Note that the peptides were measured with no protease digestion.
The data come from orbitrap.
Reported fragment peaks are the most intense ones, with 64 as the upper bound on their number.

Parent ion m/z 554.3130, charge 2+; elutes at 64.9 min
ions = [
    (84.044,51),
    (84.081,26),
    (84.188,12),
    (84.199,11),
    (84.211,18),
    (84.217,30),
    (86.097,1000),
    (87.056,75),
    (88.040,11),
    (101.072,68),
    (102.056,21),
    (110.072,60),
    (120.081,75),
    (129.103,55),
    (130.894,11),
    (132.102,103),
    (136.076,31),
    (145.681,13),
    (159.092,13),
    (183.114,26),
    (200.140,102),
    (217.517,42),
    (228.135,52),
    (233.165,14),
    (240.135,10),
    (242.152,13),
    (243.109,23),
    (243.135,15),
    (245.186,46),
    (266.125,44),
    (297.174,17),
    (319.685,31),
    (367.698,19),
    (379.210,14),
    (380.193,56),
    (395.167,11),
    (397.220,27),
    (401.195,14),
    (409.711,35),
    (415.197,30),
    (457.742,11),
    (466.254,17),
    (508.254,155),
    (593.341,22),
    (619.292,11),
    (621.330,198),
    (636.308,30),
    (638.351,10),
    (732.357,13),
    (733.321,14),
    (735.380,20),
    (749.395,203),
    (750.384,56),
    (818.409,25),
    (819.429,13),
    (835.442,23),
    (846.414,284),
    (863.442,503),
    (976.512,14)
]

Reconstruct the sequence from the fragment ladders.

The precursor sits at m/z 554.3130 with charge 2+, so the neutral mass is 1106.611 Da.

b ions: N-terminus first, starting mass one proton (1.007):
b2 243.135: +242.128 = a gap that may be E + L/I, or K + N (this step gives no order)
b3 380.193: +137.058 = H
b4 508.254: +128.061 = Q
b5 621.330: +113.076 = L/I
b6 749.395: +128.065 = Q
b7 863.442: +114.047 = N
The whole peptide (MH+ - H2O) lies 226.17 above the last b ion, matching perhaps L/I + L/I

Combined: {242.128}HQLQN{226.17}. These steps give only the mass of each gap. L = Leu or Ile.

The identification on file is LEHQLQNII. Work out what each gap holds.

242.128 Da is LE, whose residues add up to 242.127.
226.17 Da is II, whose residues add up to 226.168.
Whole peptide: calculated 1106.608 Da, measured 1106.611.

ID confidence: very strong
Fragment annotation: y1 (132.102), y2 (245.186), b2 (243.135), b3 (380.193), b4 (508.254), b5 (621.330), b6 (749.395), b7 (863.442), b7-17 (846.414), a5 (593.341), a7 (835.442), NI-28 internal (200.140), NI internal (228.135), QL internal (242.152), QN internal (243.109), HQ internal (266.125), HQL internal (379.210), EHQ internal (395.167), E-18 immonium (84.044), L/I immonium (86.097), N immonium (87.056), Q immonium (101.072), E immonium (102.056), H immonium (110.072)